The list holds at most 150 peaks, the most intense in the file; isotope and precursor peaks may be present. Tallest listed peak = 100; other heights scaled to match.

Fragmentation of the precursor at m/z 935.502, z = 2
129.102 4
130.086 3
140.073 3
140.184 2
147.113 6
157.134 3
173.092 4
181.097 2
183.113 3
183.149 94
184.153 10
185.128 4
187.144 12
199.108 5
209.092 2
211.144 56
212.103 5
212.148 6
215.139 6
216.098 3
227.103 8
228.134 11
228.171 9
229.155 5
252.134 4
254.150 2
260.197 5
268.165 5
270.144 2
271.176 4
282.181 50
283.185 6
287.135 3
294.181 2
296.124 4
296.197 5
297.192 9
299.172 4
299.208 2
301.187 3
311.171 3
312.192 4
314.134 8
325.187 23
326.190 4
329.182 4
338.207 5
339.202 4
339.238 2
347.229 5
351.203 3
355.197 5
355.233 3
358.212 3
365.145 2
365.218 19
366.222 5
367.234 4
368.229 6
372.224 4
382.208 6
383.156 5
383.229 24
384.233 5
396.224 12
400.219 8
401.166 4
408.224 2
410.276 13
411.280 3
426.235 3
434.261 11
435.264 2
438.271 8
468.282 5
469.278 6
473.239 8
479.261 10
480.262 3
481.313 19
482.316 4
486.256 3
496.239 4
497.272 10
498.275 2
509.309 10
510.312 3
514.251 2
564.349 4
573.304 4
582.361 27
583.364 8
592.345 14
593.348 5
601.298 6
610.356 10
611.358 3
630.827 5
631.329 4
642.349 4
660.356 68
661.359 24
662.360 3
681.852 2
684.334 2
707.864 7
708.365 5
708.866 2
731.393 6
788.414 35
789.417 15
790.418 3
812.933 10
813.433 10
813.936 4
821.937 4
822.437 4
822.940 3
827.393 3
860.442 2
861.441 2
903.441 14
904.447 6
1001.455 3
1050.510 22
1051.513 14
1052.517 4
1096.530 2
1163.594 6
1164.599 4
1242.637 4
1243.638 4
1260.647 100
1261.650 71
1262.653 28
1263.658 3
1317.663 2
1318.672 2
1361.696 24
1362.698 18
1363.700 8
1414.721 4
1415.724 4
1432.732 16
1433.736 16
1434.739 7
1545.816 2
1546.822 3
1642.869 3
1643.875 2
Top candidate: GGLPIATPIFDGAPESSIK
Probability correct: 0.99
Elemental formula: C85H136N20O27
Theoretical neutral mass: 1868.9884 Da
Bonds covered: 15 of 18
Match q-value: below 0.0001
Protein match: DNA-directed RNA polymerase subunit beta (rpoB, B6ENR3)
Protein positions: 1177-1195
Organism: Aliivibrio salmonicida
Neutral mass: 1868.989 Da
Labelled peaks:
y12	1260.647
int. LP-CO	183.149
y12 isotope	1261.650
y6	660.356
int. LP	211.144
int. PIA	282.181
y8	788.414
y12 2nd isotope	1262.653
a7	582.361
y13	1361.696
y6 isotope	661.359
int. PIAT	383.229
b4	325.187
y10	1050.510
a6	481.313
y13 isotope	1362.698
y14	1432.732
y14 isotope	1433.736
y8 isotope	789.417
y10 isotope	1051.513
b7-H2O	592.345
y9	903.441
a5	410.276
b3	228.134
y4	434.261
y16-H2O++	812.933
b6	509.309
y16-H2O++ isotope	813.433
int. LP-CO isotope	184.153
b7	610.356
a4	297.192
int. PES	314.134
b5	438.271
y13 2nd isotope	1363.700
a7 isotope	583.364
int. PIFD	473.239
int. PE	227.103
y14 2nd isotope	1434.739
y14-H2O++	707.864
y1	147.113
y7	731.393
int. PIA isotope	283.185
int. PIFDGA	601.298
int. LP isotope	212.148
y9 isotope	904.447
y11	1163.594
y2	260.197
y12++	630.827
int. GLP	268.165
int. PIAT isotope	384.233
y3	347.229
b7-H2O isotope	593.348
int. TP	199.108
y14-H2O++ isotope	708.365
y12++ isotope	631.329
y12-H2O	1242.637
int. IA	185.128
y1-H2O	129.102
y11 isotope	1164.599
y16++	821.937
y14-H2O	1414.721
y6-H2O	642.349
y16-H2O++ 2nd isotope	813.936
y14-H2O isotope	1415.724
int. TPI	312.192
int. AT	173.092
b4 isotope	326.190
int. PES-H2O	296.124
y16++ isotope	822.437
int. PESS	401.166
a6 isotope	482.316
y10 2nd isotope	1052.517
y12-H2O isotope	1243.638
int. ATP-H2O	252.134
y6 2nd isotope	662.360
y8 2nd isotope	790.418
int. PIF	358.212
y1-NH3	130.086
int. IA-CO	157.134
y12 3rd isotope	1263.658
b6 isotope	510.312
y15 isotope	1546.822
b7 isotope	611.358
y16++ 2nd isotope	822.940
y16	1642.869
a5 isotope	411.280
int. PESSI	514.251
y4 isotope	435.264
int. ATP	270.144
y15	1545.816
int. TPI-H2O	294.181
int. TP-H2O	181.097
int. PE-H2O	209.092
y16 isotope	1643.875
y14-H2O++ 2nd isotope	708.866

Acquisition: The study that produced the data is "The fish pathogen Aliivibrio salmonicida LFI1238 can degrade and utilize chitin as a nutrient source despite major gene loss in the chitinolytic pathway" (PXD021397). The specimen is from Aliivibrio salmonicida LFI1238. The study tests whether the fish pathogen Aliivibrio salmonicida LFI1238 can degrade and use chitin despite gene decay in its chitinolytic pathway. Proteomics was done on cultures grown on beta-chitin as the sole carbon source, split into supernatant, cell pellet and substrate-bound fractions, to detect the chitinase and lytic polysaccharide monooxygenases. Conditions of this sample: strain: LFI1238; medium: minimal medium with 1% beta-chitin as sole carbon source; time: mid-exponential phase. For digestion, trypsin was used. Fragmentation was carried out by HCD, with Q Exactive as the instrument.